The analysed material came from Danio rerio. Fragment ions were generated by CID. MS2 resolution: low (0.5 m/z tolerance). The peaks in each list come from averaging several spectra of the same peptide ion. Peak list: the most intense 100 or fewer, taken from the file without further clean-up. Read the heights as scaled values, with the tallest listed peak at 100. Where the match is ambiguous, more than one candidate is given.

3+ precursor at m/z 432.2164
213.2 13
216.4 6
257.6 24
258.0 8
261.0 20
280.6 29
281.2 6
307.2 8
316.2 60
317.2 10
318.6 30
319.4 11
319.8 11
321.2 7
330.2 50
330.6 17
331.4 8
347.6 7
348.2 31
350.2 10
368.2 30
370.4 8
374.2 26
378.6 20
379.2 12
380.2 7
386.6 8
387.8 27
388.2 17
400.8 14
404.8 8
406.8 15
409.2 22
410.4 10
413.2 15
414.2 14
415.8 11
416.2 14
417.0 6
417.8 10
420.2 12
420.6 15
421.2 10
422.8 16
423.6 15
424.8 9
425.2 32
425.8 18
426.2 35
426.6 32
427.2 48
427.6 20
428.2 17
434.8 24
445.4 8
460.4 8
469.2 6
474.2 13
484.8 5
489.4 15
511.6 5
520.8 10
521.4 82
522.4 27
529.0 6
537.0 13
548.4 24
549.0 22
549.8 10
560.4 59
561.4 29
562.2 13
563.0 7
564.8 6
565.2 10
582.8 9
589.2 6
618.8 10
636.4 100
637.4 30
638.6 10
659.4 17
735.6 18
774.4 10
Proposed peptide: ISM(ox)PDVDFNLK - very high
PTMs: oxidation on M3 | Chemical formula: C57H91N13O19S | Share of listed intensity explained: 37% | Residues whose order the peaks leave open: I1-M3, N9-K11
Interpreted peaks:
| m/z | ion |
|---|---|
| 374.2 | y3 |
| 521.4 | y4 |
| 636.4 | y5 |
| 368.2 | y6^2 |
| 425.8 | y7^2 |
| 474.2 | y8^2 |
| 348.2 | b3 |
| 445.4 | b4 |
| 560.4 | b5 |
| 659.4 | b6 |
| 774.4 | b7 |
| 387.8 | b7^2 |
| 321.2 | b6-H2O^2 |
| 330.2 | b6^2 or b3-H2O |
| 426.6 | p-H2O^3 |
| 522.4 | y4 iso1 |
| 637.4 | y5 iso1 |